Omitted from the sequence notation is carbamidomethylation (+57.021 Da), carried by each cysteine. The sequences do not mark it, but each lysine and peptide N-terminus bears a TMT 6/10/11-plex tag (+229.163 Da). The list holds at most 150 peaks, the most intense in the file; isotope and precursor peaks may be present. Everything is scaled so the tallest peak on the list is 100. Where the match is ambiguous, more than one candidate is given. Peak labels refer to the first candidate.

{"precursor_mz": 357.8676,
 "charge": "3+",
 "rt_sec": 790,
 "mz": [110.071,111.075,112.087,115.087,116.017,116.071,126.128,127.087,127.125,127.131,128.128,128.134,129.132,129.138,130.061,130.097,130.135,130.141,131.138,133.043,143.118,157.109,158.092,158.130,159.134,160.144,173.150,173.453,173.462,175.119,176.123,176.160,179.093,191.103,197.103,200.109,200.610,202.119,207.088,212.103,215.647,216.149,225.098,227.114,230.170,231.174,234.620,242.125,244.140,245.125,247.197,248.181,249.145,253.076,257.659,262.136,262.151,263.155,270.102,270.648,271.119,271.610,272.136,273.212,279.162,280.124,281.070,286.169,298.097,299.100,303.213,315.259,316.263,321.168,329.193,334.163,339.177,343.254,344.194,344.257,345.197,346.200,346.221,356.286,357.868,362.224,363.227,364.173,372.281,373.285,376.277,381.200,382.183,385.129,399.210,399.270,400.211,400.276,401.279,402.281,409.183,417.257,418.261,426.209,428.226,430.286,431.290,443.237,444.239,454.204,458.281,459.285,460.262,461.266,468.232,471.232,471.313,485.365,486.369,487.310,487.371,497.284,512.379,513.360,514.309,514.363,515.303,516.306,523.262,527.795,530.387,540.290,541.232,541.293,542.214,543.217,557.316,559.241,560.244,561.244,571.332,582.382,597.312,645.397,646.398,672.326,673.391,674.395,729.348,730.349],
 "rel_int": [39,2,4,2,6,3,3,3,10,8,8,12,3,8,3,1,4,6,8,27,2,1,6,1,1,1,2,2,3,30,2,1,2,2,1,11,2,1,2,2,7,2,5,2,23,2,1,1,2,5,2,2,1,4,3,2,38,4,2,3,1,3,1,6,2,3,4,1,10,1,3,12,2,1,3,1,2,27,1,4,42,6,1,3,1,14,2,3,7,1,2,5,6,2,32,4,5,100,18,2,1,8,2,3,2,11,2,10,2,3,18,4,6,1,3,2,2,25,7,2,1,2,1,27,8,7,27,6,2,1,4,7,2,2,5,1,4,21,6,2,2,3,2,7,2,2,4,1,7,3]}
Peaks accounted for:
ion	m/z
y1+ +R	175.12
y2+ +S	262.15
y3+ +H	399.21
y3++	200.11
y4+ +C	559.24
y4++	280.12
y5+ +L	672.33
y6+ +G	729.35
b1+ +L	343.25
b2+ +G	400.28
b3+ +L	513.36
b4+ +C	673.39
y1-H2O+	157.11
y1-NH3+	158.09
y2-H2O+	244.14
y2-NH3+	245.13
y3-H2O+	381.20
y3-NH3+	382.18
y3-H2O++	191.10
y4-H2O+	541.23
y4-NH3+	542.21
y4-H2O++	271.12
y4-NH3++	271.61
a1+	315.26
a2+	372.28
a3+	485.37
a4+	645.40
prec+++	357.87
internal HS-CO	197.10
internal HS-H2O	207.09
internal HS	225.10
internal CH-CO	270.10
internal CH	298.10
internal CHS	385.13
imm(H)	110.07
imm(R-NH3)	112.09
imm(C(cam))	133.04
tag ion	230.17
reporter	126.13
reporter	127.13
reporter	127.13
reporter	128.13
reporter	128.13
reporter	129.13
reporter	129.14
reporter	130.14
reporter	130.14
reporter	131.14
imm(H) iso1	111.08
y1+ iso1	176.12
y3++ iso1	200.61
tag ion iso1	231.17
y2+ iso1	263.16
internal CH iso1	299.10
a1+ iso1	316.26
b1+ iso1	344.26
a2+ iso1	373.29
y3+ iso1	400.21
b2+ iso1	401.28
b2+ iso2	402.28
a3+ iso1	486.37
a3+ iso2	487.37
b3+ iso1	514.36
y4-NH3+ iso1	543.22
y4+ iso1	560.24
y4+ iso2	561.24
a4+ iso1	646.40
b4+ iso1	674.40
y6+ iso1	730.35
Top candidate: LGLCHSR
Confidence in the match: fairly high, 90%
Modifications: only the fixed ones
Molecular formula: C42[13C]4H79N14[15N]O12S
Calculated mass: 1070.5858 Da
Precursor mass error: -4.5 ppm
Share of listed intensity explained: 67%
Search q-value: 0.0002
Observed mass: 1070.581 Da

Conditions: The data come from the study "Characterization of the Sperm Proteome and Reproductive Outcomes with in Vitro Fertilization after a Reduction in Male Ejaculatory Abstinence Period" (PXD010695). The analysed material came from Homo sapiens. Sample details: material: sperm from semen; clinical group: normal. The enzyme used for digestion was trypsin. Instrument and fragmentation method: Orbitrap Fusion, HCD.